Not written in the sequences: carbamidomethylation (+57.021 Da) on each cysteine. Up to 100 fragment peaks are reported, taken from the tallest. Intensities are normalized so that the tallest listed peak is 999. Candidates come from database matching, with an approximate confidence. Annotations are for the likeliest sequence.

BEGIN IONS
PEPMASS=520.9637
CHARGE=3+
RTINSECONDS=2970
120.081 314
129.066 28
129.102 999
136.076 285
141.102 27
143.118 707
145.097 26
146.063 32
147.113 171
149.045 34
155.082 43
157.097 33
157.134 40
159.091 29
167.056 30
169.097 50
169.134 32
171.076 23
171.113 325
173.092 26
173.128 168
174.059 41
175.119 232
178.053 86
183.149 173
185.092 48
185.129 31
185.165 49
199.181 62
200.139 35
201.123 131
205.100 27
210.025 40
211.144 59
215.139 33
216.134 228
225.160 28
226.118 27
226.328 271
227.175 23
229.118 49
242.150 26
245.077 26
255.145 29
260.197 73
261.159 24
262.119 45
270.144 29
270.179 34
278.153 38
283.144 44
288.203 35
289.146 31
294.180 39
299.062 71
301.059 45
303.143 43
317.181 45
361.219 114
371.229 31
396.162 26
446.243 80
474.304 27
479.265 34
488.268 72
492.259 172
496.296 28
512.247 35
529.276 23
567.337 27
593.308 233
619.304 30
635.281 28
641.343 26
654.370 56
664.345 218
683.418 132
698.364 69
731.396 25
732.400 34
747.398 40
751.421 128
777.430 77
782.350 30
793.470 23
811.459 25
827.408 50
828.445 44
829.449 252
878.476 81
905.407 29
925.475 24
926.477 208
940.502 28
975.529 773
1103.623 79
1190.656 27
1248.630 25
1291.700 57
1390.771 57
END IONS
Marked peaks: y9 = 975.529 | a2 = 143.118 | b2 = 171.113 | y5 = 593.308 | y1 = 175.119 | y6 = 664.345 | y4 = 492.259 | y3 = 361.219 | y8 = 878.476 | y10 = 1103.623 | y7 = 777.430 | y9²⁺ = 488.268 | y13 = 1390.771 | y12 = 1291.700 | internal TSK = 317.181 | b3 = 270.179 | y9-H2O²⁺ = 479.265 | b4 = 371.229 | y11 = 1190.656
Top candidate: GLVTSKPTLATMSVR (confident, 99%)
Modifications: none | Chemical formula: C67H121N19O21S | Precursor error: -0.8 ppm | Intensity explained: 36% | Bonds covered: 12 of 14 | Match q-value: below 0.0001 | Protein: Nischarin (Nisch, Q4G017) | Organism: Rattus norvegicus

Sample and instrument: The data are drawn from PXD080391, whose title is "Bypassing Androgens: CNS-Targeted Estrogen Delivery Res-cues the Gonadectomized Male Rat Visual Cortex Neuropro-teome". The material is from Rattus norvegicus. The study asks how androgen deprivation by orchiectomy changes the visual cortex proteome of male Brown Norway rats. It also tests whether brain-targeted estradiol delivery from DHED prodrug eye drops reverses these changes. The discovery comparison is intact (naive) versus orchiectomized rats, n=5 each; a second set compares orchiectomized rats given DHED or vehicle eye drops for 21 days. Sample conditions: strain: Brown Norway; material: visual cortex. For digestion, trypsin was used. Measurements were performed with Orbitrap Exploris 480 as the instrument.